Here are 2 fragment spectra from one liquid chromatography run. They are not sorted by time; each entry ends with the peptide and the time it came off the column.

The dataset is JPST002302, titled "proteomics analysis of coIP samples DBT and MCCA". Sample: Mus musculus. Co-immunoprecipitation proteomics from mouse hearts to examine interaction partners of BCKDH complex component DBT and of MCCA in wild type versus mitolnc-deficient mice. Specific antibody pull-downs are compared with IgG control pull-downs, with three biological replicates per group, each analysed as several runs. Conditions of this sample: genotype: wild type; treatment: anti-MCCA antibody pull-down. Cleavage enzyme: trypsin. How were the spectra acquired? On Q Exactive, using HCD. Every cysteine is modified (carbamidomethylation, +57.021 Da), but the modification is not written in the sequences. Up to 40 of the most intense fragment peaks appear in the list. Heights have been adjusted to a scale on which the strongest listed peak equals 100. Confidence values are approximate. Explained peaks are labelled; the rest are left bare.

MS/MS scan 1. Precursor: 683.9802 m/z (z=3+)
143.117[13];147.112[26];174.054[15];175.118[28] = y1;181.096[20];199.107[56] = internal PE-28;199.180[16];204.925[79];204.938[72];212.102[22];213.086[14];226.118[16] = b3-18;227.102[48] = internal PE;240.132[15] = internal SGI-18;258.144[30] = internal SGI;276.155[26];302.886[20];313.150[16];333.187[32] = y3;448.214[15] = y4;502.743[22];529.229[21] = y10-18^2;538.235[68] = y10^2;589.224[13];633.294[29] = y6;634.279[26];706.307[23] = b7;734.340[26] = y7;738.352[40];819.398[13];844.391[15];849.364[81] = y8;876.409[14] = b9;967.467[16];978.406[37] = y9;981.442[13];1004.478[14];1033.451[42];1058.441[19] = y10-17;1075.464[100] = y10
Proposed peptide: VSGISM[Oxidation]DVAVPEN[Deamidated]TGQDSAR
Reliability: 98%
Other candidates: none found
RT (min): 17.4

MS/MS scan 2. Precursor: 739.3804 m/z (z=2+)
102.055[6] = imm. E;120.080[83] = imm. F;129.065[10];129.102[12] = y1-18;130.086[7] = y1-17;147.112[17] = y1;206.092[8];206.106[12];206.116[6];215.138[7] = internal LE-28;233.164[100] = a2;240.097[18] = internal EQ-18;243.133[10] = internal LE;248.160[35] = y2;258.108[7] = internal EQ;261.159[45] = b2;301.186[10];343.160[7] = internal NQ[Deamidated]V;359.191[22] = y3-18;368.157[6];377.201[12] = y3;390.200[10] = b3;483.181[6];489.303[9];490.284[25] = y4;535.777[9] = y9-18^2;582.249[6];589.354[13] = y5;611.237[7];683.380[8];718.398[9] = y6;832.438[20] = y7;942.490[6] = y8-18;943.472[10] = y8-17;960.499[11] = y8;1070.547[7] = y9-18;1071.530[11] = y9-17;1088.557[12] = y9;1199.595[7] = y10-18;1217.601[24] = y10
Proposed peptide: FLEQQNQ[Deamidated]VLETK
Reliability: 90%
Other candidates: FLEQQN[Deamidated]QVLETK 5%
RT (min): 18.7